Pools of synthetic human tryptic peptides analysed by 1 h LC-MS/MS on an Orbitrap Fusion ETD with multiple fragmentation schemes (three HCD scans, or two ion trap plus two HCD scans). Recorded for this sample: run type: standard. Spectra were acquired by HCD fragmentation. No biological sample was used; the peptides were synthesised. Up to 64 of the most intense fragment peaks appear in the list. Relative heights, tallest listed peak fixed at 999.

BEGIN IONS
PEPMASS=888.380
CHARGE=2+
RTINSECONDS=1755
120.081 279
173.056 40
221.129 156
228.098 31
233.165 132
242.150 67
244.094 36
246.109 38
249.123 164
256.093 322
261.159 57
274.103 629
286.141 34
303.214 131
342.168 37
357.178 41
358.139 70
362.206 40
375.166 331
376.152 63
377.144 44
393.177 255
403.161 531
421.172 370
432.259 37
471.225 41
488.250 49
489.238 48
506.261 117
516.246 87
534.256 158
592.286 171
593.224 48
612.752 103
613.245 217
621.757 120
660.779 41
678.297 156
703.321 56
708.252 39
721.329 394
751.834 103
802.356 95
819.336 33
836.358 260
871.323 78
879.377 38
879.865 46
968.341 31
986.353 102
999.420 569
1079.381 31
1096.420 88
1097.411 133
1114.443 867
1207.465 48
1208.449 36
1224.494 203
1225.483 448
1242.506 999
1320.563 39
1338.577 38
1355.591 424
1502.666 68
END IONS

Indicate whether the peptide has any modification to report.
Yes, as follows: carbamidomethylation on C11.

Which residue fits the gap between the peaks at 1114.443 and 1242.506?
The separation is 128.063, consistent with glutamine (Q) at residue mass 128.059.

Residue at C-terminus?
Residue: lysine (K).

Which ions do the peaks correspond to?
y2 +RK: 303.214
y3 +E: 432.259
y4 +C[Carbamidomethyl]: 592.286
y5 +E: 721.329
y6 +D: 836.358
y7 +Y: 999.420
y8 +D: 1114.443
y9 +Q: 1242.506
y9(2+): 621.757
y10 +I: 1355.591
y10(2+): 678.297
y11 +F: 1502.666
y11(2+): 751.834
y12(2+) +T: 802.356
b2 +GD: 173.056
b3 +T: 274.103
b4 +F: 421.172
b5 +I: 534.256
y5-H2O: 703.321
y6-NH3: 819.336
y8-NH3: 1097.411
y9-H2O: 1224.494
y9-NH3: 1225.483
y9-H2O(2+): 612.752
y9-NH3(2+): 613.245
b3-H2O: 256.093
b4-H2O: 403.161
b5-H2O: 516.246
a3: 246.109
a4: 393.177
a5: 506.261
parent-H2O(2+): 879.377
parent-NH3(2+): 879.865
int TF-CO: 221.129
int FI-CO: 233.165
int IQ: 242.150
int QD: 244.094
int TF: 249.123
int FI: 261.159
int IQD: 357.178
int TFI: 362.206
F immonium: 120.081

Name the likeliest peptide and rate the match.
1. GDTFIQDYDEC[Carbamidomethyl]ERK, almost certain, 99%

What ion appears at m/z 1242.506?
The peak at m/z 1242.506 belongs to y9, i.e. the last 9 residues (QDYDECERK), charge 1+.

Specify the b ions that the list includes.
b2, b3, b4 and b5.

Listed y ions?
y2, y3, y4, y5, y6, y7, y8, y9, y10, y11 and y12.